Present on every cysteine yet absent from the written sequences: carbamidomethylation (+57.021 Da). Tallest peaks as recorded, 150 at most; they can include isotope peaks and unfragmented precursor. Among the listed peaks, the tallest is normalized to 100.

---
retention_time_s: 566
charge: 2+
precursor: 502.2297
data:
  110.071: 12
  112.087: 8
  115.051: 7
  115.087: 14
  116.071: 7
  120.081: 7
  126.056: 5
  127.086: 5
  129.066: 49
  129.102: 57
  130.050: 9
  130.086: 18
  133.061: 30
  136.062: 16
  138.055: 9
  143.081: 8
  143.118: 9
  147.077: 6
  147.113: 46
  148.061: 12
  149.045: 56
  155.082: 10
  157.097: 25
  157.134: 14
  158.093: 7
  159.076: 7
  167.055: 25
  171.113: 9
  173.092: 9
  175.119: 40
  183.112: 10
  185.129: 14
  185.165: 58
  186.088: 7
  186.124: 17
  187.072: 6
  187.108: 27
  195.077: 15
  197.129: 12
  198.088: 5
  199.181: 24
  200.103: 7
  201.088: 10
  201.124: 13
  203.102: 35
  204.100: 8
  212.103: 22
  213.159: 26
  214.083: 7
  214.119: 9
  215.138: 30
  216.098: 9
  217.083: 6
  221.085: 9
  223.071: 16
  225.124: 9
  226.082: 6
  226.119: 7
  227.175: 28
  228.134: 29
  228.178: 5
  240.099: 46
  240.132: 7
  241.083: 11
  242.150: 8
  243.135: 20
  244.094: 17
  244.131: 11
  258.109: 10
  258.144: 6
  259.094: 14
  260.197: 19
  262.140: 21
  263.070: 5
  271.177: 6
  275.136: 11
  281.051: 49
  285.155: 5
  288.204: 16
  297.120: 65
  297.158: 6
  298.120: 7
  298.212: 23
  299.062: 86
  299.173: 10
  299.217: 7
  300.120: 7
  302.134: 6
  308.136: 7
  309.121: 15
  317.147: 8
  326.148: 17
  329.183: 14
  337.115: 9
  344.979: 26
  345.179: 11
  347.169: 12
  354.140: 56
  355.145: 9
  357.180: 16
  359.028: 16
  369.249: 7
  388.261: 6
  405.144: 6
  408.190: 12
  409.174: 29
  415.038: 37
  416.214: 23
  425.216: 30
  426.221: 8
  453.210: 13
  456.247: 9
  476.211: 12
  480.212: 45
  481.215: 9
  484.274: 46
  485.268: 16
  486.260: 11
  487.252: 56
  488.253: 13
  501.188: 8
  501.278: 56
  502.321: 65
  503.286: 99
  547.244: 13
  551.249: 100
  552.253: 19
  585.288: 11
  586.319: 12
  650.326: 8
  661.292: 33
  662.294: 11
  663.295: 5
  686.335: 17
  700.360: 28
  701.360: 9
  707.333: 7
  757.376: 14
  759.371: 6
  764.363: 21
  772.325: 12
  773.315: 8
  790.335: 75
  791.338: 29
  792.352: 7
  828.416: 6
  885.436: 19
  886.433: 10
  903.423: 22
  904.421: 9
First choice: [-17.0265]-QQGGVAAM[+15.9949]DK
Posterior probability: 99%
Mass error: +0.8 ppm
Bonds covered: 8 of 9
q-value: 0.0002
Observed mass: 1002.445 Da
Order taken from the database: Q1-Q2
Assignments:
y1-H2O	129.102
y1-NH3	130.086
y1	147.113
a2	212.103
int(GGV)	214.119
b2-NH3	223.071
int(GVA)	228.134
b2	240.099
int(VAA)	242.150
y2-H2O	244.131
y2	262.140
int(GGVA)	285.155
b3	297.120
b3 13C	298.120
int(GVAA)	299.173
y6-NH3²⁺	317.147
a4	326.148
b4-NH3	337.115
y3-CH4SO	345.179
b4	354.140
b4 13C	355.145
int(AAM[+15.9949]D)	405.144
y3	409.174
y4-CH4SO	416.214
a5	425.216
a5 13C	426.221
b5	453.210
y4	480.212
y4 13C	481.215
y5-CH4SO	487.252
y5-CH4SO 13C	488.253
y5	551.249
y5 13C	552.253
y6-CH4SO	586.319
y8-CH4SO	700.360
y8-CH4SO 13C	701.360
y7	707.333
y8	764.363
Looks chimeric with: VLENAEGDR (2+), giving y1 175.119, b2 213.159, y3 347.169, b4 456.247, y4 476.211, y5 547.244, y6 661.292, y7 790.335, y8 903.423

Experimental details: The protease here was trypsin. For these measurements the instrument was Orbitrap Exploris 240 and fragmentation was done by HCD.